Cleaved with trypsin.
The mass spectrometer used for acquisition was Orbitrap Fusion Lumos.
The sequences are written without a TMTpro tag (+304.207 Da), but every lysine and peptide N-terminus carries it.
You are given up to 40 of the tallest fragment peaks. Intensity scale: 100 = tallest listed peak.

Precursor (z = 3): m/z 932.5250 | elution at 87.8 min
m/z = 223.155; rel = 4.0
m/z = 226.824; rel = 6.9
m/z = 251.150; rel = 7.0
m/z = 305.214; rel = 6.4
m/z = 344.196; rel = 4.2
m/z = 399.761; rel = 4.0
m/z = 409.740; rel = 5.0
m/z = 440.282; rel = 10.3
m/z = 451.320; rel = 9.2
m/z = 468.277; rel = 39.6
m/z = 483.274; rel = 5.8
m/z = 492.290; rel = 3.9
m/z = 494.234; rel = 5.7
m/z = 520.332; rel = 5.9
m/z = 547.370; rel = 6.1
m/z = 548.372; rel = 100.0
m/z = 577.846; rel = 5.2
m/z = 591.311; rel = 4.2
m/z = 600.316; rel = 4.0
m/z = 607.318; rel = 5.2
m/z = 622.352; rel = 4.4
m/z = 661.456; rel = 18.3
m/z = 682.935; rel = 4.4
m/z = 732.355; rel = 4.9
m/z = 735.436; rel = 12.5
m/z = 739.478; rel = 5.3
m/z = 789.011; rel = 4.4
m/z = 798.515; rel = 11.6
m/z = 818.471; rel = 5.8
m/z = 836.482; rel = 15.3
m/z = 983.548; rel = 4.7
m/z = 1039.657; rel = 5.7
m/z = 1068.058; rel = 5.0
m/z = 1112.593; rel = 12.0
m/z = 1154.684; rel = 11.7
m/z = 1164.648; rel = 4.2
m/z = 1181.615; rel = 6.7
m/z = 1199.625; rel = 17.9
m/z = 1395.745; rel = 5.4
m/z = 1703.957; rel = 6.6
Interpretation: YPGLTFESPVFVN[+0.9840]GAIHLPK, high, 99%
Molecular formula: C121[13C]14H205N25[15N]4O34
Calculated mass: 2794.5555 Da
Precursor error: -0.8 ppm
Cleavages seen: 14 of 19
Protein match: Uncharacterized protein (Bd2726, Q6MJP4)
Position in protein: 259-278
Species: Bdellovibrio bacteriovorus
Stretches of unproven order: P2-G3, P9-V10, F11-V12, G14-I16
Identified fragments:
y2	548.372
b1	468.277
y3	661.456
b8	1199.625
b5	836.482
b4	735.436
b7	1112.593
y8	1154.684
y4	798.515
a1	440.282
y1	451.320
internal IH	251.150
b8-18	1181.615
cleaved tag	305.214
y7^2	520.332
b5-18	818.471
y7	1039.657
b10	1395.745
y8^2	577.846
b17^2	1068.058
b6	983.548
b3	622.352
y19^2	1164.648
internal PVF	344.196
y4^2	399.761
internal IH-28	223.155